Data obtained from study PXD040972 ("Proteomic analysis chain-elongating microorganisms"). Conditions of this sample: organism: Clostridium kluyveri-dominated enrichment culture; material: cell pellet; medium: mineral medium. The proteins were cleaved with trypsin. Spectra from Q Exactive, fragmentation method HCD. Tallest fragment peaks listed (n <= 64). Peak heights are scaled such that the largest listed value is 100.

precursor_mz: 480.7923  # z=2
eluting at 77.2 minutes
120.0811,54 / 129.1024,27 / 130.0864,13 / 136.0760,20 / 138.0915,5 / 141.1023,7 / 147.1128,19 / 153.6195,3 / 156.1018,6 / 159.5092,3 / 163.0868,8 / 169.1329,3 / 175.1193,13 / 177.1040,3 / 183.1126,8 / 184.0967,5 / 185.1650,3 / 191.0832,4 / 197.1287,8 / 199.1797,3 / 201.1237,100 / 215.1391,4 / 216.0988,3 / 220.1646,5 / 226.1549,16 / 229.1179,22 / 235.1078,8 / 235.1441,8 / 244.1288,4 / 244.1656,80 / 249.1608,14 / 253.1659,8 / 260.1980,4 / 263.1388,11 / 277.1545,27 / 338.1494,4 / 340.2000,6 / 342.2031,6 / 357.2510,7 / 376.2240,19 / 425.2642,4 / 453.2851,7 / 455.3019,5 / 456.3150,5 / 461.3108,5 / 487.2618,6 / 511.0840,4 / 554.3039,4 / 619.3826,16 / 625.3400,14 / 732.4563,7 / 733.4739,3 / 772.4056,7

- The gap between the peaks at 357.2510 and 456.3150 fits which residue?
  The distance between the peaks is 99.0640, which fits the residue mass of valine (V), 99.0684.

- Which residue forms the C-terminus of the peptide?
  Lysine, written K.

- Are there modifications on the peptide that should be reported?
  Modifications to report: none.

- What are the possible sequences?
  DLIYVIPK, probability 0.99

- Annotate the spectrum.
  129.1024 → y1-H2O
130.0864 → y1-NH3
136.0760 → imm Y
147.1128 → y1
201.1237 → a2
226.1549 → y2-H2O
229.1179 → b2
235.1441 → YV-CO internal
244.1656 → y2
249.1608 → IY-CO internal
263.1388 → YV internal
277.1545 → IY internal
342.2031 → b3
357.2510 → y3
376.2240 → IYV internal
456.3150 → y4
487.2618 → b4-H2O
619.3826 → y5
732.4563 → y6

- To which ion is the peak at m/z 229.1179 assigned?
  m/z 229.1179 is identified as b2, representing the first 2 residues (DL), charge 1+.